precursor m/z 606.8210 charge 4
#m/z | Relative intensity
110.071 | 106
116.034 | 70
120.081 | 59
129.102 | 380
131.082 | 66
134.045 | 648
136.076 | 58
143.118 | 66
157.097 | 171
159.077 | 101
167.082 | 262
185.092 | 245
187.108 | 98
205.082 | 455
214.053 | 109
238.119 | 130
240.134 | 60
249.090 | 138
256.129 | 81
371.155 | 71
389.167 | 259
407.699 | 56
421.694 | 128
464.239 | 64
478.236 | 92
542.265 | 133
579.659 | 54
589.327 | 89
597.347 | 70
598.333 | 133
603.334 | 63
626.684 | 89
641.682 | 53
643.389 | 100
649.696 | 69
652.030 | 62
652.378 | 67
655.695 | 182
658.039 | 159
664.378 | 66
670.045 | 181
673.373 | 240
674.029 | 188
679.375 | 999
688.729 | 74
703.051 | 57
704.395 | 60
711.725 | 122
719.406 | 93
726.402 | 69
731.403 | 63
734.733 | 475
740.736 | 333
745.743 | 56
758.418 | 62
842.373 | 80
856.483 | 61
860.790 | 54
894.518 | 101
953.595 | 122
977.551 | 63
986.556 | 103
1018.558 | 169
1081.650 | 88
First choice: TM[Oxidation]EKAGAHLQGGAKRVIISAPSAD
Probability: 90%
Alternatives: nothing close
PTMs: oxidation on M2
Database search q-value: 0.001
Precursor neutral mass: 2423.255 Da
Stretches of unproven order: T1-M2, E3-H8, G11-I18
Ion assignments: 134.045 is y1, 205.082 is y2, 389.167 is y4, 249.090 is b2, 421.694 is b8++, 478.236 is b9++, 542.265 is b10++, 626.684 is b18+++, 655.695 is b19+++, 1018.558 is b20++, 679.375 is b20+++, 711.725 is b21+++, 740.736 is b22+++, 116.034 is y1-H2O, 371.155 is y4-H2O, 726.402 is y15-H2O++, 185.092 is b2-CH4SO, 131.082 is SA-CO internal, 159.077 is SA internal, 238.119 is SAP-H2O internal, 256.129 is SAP internal, 110.071 is immonium H

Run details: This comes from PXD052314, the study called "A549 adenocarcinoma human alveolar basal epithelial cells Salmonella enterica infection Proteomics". Species listed for the study: Escherichia coli and Homo sapiens. Sample preparation did not include digestion with a protease. Fragmentation: HCD; instrument: Orbitrap Exploris 480.